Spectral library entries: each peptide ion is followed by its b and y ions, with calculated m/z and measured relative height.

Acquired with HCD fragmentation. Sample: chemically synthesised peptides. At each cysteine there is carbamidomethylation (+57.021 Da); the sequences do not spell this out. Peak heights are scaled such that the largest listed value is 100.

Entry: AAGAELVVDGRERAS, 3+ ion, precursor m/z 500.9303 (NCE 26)
* x:106.05 | ab:1 | label:y1+
* x:143.08 | ab:15 | label:b2+
* x:200.10 | ab:7 | label:b3+
* x:271.14 | ab:3 | label:b4+
* x:333.19 | ab:1 | label:y3+
* x:338.18 | ab:6 | label:y6++
* x:395.69 | ab:1 | label:y7++
* x:400.18 | ab:1 | label:b5+
* x:445.23 | ab:4 | label:y8++
* x:462.23 | ab:1 | label:y4+
* x:494.76 | ab:11 | label:y9++
* x:513.27 | ab:1 | label:b6+
* x:551.30 | ab:17 | label:y10++
* x:612.34 | ab:1 | label:b7+
* x:615.83 | ab:26 | label:y11++
* x:651.34 | ab:10 | label:y12++
* x:662.85 | ab:1 | label:b13++
* x:675.35 | ab:1 | label:y6+
* x:679.85 | ab:100 | label:y13++
* x:715.37 | ab:13 | label:y14++
* x:826.43 | ab:1 | label:b9+

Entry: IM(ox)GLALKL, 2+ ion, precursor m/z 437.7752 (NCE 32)
* x:132.10 | ab:20 | label:y1+
* x:260.20 | ab:100 | label:y2+
* x:261.13 | ab:25 | label:b2+
* x:318.15 | ab:66 | label:b3+
* x:373.28 | ab:23 | label:y3+
* x:381.23 | ab:14 | label:y7++
* x:431.23 | ab:17 | label:b4+
* x:444.32 | ab:28 | label:y4+
* x:502.27 | ab:45 | label:b5+
* x:557.40 | ab:9 | label:y5+
* x:614.42 | ab:67 | label:y6+
* x:761.46 | ab:63 | label:y7+

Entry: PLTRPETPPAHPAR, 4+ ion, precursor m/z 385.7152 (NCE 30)
* x:172.11 | ab:12 | label:y3++
* x:175.12 | ab:45 | label:y1+
* x:211.14 | ab:9 | label:b2+
* x:240.64 | ab:15 | label:y4++
* x:246.16 | ab:9 | label:y2+
* x:324.68 | ab:8 | label:y6++
* x:343.21 | ab:100 | label:y3+
* x:358.19 | ab:11 | label:y10+++
* x:373.21 | ab:21 | label:y7++
* x:398.22 | ab:14 | label:b7++
* x:443.91 | ab:14 | label:y12+++
* x:446.75 | ab:16 | label:b8++
* x:480.27 | ab:20 | label:y4+
* x:481.60 | ab:8 | label:y13+++
* x:495.27 | ab:3 | label:b9++
* x:551.30 | ab:14 | label:y5+
* x:648.36 | ab:27 | label:y6+
* x:795.44 | ab:14 | label:b7+
* x:1060.58 | ab:2 | label:b10+

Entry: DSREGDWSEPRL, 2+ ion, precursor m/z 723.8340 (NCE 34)
* x:132.10 | ab:1 | label:y1+
* x:203.07 | ab:3 | label:b2+
* x:288.20 | ab:1 | label:y2+
* x:359.17 | ab:6 | label:b3+
* x:385.26 | ab:100 | label:y3+
* x:488.21 | ab:2 | label:b4+
* x:514.30 | ab:3 | label:y4+
* x:545.23 | ab:17 | label:b5+
* x:601.33 | ab:7 | label:y5+
* x:622.80 | ab:2 | label:y10++
* x:658.29 | ab:11 | label:b11++
* x:660.26 | ab:47 | label:b6+
* x:666.32 | ab:88 | label:y11++
* x:787.41 | ab:37 | label:y6+
* x:902.44 | ab:2 | label:y7+
* x:933.37 | ab:5 | label:b8+
* x:959.46 | ab:10 | label:y8+
* x:1062.41 | ab:38 | label:b9+
* x:1088.50 | ab:8 | label:y9+